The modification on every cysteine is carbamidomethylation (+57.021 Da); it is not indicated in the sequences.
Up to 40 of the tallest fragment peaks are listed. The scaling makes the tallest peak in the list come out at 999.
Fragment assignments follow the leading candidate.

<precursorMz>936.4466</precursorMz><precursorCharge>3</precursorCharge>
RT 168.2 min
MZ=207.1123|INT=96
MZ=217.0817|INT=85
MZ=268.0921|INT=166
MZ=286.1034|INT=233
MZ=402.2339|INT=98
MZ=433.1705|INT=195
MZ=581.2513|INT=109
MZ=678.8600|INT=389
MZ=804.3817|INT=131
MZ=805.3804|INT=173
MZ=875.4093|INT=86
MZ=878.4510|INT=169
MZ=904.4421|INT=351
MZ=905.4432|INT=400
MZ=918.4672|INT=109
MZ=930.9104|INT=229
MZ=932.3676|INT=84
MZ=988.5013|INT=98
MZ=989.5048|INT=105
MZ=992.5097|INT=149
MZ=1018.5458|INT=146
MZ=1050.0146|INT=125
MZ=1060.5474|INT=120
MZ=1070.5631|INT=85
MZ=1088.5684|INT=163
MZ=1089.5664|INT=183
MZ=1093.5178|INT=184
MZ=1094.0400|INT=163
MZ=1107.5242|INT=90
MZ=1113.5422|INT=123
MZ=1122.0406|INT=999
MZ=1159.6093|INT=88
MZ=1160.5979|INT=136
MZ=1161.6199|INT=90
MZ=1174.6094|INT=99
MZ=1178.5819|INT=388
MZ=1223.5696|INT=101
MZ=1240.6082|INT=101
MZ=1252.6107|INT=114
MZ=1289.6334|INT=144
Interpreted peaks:
* 678.8600 = y11++
* 878.4510 = y15++
* 992.5097 = y17++
* 1050.0146 = y18++
* 1122.0406 = y20++
* 1178.5819 = y21++
* 217.0817 = b2
* 1240.6082 = y10-NH3
* 286.1034 = b3-H2O
* 433.1705 = b4-H2O
Likeliest peptide: DTSFLGSDDIGNIDVREPELEDLTR isolated at M+1 (90%)
Molecular formula: C118H188N32O47
Calculated monoisotopic mass: 2805.3305 Da
Share of listed intensity explained: 40%
Bonds covered: 7 of 24
From protein: E3 SUMO-protein ligase RanBP2 (RANBP2, P49792)
Position in protein: 397-421
Protein's organism: Homo sapiens
Residues whose order the peaks leave open: D1-T2, S3-F4, G6-S7, D9-I10, G11-D14, V15-R25

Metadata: The analysed material came from Homo sapiens. Experimental condition: material: cell lysate tryptic digest; method: 1D RP UHPLC-MS/MS, 240 min gradient. The protease here was trypsin. Fragmentation: HCD.